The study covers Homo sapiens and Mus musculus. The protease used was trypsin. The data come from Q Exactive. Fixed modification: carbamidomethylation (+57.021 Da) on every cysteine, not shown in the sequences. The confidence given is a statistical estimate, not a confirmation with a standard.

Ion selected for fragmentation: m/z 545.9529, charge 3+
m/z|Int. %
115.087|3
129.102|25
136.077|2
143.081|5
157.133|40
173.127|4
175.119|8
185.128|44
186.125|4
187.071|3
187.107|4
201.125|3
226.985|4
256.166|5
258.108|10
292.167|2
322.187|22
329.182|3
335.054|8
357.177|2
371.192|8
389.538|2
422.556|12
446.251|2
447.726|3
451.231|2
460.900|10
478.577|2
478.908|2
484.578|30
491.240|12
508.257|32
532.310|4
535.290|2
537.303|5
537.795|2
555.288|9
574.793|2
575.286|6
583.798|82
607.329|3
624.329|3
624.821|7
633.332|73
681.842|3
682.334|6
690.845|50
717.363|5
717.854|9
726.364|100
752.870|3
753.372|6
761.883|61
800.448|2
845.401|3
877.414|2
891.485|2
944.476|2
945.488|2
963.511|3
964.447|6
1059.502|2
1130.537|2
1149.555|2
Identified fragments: 175.119 (y1) | 322.187 (y2) | 451.231 (y3) | 607.329 (y4) | 447.726 (y7++) | 491.240 (y8++) | 555.288 (y9++) | 583.798 (y10++) | 633.332 (y11++) | 690.845 (y12++) | 460.900 (y12+++) | 726.364 (y13++) | 484.578 (y13+++) | 761.883 (y14++) | 508.257 (y14+++) | 185.128 (b2) | 256.166 (b3) | 371.192 (b4) | 877.414 (y7-NH3) | 964.447 (y8-NH3) | 1149.555 (y10-NH3) | 574.793 (y10-H2O++) | 575.286 (y10-NH3++) | 624.329 (y11-H2O++) | 624.821 (y11-NH3++) | 681.842 (y12-H2O++) | 682.334 (y12-NH3++) | 717.363 (y13-H2O++) | 717.854 (y13-NH3++) | 753.372 (y14-NH3++) | 157.133 (a2) | 115.087 (internal AA-CO) | 143.081 (internal AA) | 186.125 (internal GK) | 187.071 (internal AD) | 258.108 (internal AAD) | 357.177 (internal AADV)
Match: LAADVGKSGTEREFR (very strong)
PTMs: none
Formula: C69H114N22O24
Monoisotopic mass: 1634.8376 Da
Precursor error: -0.5 ppm
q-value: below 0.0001
Organism: Homo sapiens
Stretches of unproven order: G9-E11